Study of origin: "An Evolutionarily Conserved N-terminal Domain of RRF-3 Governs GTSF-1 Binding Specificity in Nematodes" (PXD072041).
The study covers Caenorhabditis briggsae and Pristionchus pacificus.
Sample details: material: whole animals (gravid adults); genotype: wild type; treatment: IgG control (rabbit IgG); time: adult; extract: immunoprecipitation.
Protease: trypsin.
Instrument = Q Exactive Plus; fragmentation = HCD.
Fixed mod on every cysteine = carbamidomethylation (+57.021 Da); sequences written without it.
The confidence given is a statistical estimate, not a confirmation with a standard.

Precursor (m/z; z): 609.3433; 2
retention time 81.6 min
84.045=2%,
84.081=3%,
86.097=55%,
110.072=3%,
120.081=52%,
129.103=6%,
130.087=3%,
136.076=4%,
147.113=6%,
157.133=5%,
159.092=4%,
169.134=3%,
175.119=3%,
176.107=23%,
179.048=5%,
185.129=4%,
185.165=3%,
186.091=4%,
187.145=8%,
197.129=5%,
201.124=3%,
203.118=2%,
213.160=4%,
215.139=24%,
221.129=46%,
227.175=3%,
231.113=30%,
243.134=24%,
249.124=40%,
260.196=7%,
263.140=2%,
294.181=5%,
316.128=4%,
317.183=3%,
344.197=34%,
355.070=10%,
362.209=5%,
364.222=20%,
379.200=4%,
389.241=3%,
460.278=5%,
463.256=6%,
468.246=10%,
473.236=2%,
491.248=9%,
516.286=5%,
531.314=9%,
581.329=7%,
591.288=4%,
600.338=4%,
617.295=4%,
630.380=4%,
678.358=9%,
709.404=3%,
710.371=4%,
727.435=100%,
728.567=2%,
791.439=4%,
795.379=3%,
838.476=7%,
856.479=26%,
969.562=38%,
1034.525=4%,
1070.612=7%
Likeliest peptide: FTLEPVAAELK
Assignment confidence: confident
Mods: none | Intensity explained: 81% | Bonds covered: 10 of 10 | Protein: Phosphoglycerate kinase (WBGene00282762, A0A2A6BGM2) | Order not shown by the fragments: none
Fragment assignments: 84.045 E-H2O immonium, 84.081 K-NH3 immonium, 86.097 L/I immonium, 120.081 F immonium, 129.103 y(1)-H2O, 130.087 y(1)-NH3, 147.113 y(1), 169.134 internal PV-CO, 187.145 internal TL-CO, 197.129 internal PV, 215.139 internal TL, 221.129 a(2), 231.113 b(2)-H2O, 243.134 internal LE, 249.124 b(2), 260.196 y(2), 344.197 b(3)-H2O, 362.209 b(3), 364.222 y(7)²⁺, 389.241 y(3), 460.278 y(4), 463.256 a(4), 468.246 internal PVAAE, 473.236 b(4)-H2O, 491.248 b(4), 531.314 y(5), 581.329 internal PVAAEL, 600.338 parent-H2O²⁺, 630.380 y(6), 727.435 y(7), 838.476 y(8)-H2O, 856.479 y(8), 969.562 y(9), 1070.612 y(10)